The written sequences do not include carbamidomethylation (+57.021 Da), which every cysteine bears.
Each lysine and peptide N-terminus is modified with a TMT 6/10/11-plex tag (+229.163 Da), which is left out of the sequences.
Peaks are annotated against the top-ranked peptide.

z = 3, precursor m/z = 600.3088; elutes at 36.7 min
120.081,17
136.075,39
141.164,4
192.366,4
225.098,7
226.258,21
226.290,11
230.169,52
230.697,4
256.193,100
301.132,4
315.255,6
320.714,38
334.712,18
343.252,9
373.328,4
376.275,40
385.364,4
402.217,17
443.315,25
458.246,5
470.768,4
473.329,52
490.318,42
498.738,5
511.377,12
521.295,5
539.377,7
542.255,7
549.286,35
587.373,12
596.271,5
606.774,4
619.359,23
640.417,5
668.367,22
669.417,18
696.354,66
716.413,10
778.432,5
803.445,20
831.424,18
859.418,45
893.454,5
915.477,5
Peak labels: y1 at 376.275; y2 at 473.329; y3 at 587.373; y4 at 716.413; y5 at 803.445; b2 at 402.217; b3 at 549.286; b4 at 696.354; b5 at 859.418; b6²⁺ at 498.738; b7²⁺ at 542.255; b8²⁺ at 606.774; a3 at 521.295; a5 at 831.424; internal HS at 225.098; internal YH at 301.132; imm F at 120.081; imm Y at 136.075; intact tag at 230.169
Best hit: GDFFYHSENPK (confidence 0.99)
Mass error: -2.6 ppm; Share of listed intensity explained: 53%; Bond coverage: 9 of 10; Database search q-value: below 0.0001; Neutral mass: 1797.905 Da

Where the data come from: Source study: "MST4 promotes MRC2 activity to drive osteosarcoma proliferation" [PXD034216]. The sample comes from Homo sapiens. The sample: strain: SaOS-2; material: osteosarcoma cells; tmt mix: MST4 overexpression and empty vector control, three replicates each. Peptides were produced with trypsin as the protease. The peptide ions were fragmented by HCD; the mass spectrometer was Orbitrap Fusion.